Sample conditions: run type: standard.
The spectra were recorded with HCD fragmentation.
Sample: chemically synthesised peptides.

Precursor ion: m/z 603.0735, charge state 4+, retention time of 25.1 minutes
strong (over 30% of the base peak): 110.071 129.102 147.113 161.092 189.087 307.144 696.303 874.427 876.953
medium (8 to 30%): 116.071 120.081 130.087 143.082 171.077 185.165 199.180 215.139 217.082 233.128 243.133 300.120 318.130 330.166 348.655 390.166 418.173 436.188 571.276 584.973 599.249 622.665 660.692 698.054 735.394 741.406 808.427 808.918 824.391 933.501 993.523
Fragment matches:
- 129.102: y1-H2O
- 696.303: y5
- 307.144: y2
- 161.092: a2
- 189.087: b2
- 110.071: imm H
- 876.953: y14(2+)
- 147.113: y1
- 171.077: b2-H2O
- 300.120: b3-H2O
- 584.973: y14(3+)
- 217.082: SE internal
- 215.139: EL-CO internal
- 933.501: y15(2+)
- 622.665: y15(3+)
- 243.133: EL internal
- 130.087: y1-NH3
- 330.166: SEL internal
- 808.427: y13(2+)
- 390.166: PYE internal
- 318.130: b3
- 418.173: y3-H2O
- 599.249: y4
- 348.655: y5(2+)
- 735.394: b13-NH3(2+)
- 436.188: y3
- 698.054: y17(3+)
- 824.391: y6
Candidates, best first:
  TSELILHQRLHTGVKPYEC[+57.0215]K (99%)
Modifications: carbamidomethylation on C19
Molecular formula: C106H173N31O31S
Calculated mass: 2408.2634 Da
Error: +0.6 ppm
Cleavages seen: 11 of 19
Residues the ladder does not order: T1-S2, Q8-V14